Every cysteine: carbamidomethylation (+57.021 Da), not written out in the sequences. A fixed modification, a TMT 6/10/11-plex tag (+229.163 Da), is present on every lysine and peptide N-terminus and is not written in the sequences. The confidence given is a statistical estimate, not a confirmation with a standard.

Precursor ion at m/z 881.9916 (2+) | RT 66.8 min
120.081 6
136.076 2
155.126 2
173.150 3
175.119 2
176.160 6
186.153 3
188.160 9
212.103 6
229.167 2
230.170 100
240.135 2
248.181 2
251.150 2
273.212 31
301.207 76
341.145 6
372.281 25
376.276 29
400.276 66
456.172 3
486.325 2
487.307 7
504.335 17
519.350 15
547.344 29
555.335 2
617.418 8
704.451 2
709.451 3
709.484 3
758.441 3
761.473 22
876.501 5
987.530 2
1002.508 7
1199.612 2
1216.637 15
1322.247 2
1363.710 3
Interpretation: AVFPNEDGSLQK
Chance of being right: 99%
Not ruled out: none found
Modified residues: only the fixed ones | Formula: C73[13C]8H129N17[15N]2O24 | Calculated monoisotopic mass: 1761.9667 Da | Mass error: +1.1 ppm | Backbone bonds with an ion: 10 of 11 | Protein: Heme-binding protein 1 (Hebp1, A0A140T8J4) | Specificity: one end was not made by the enzyme
Peak annotations: 120.081 immonium F; 212.103 int(PN); 230.170 tag ion; 273.212 a1; 301.207 b1; 341.145 int(PNE); 372.281 a2; 376.276 y1; 400.276 b2; 456.172 int(PNED); 486.325 y2-H2O; 487.307 y2-NH3; 504.335 y2; 519.350 a3; 547.344 b3; 617.418 y3; 704.451 y4; 758.441 b5; 761.473 y5; 876.501 y6; 987.530 y7-H2O; 1002.508 b7; 1199.612 y9-NH3; 1216.637 y9; 1363.710 y10

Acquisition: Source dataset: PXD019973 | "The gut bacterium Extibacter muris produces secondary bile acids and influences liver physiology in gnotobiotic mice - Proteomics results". The sample comes from Mus musculus. Conditions of this sample: material: liver. The peptides result from digestion with trypsin. Recorded on Q Exactive HF.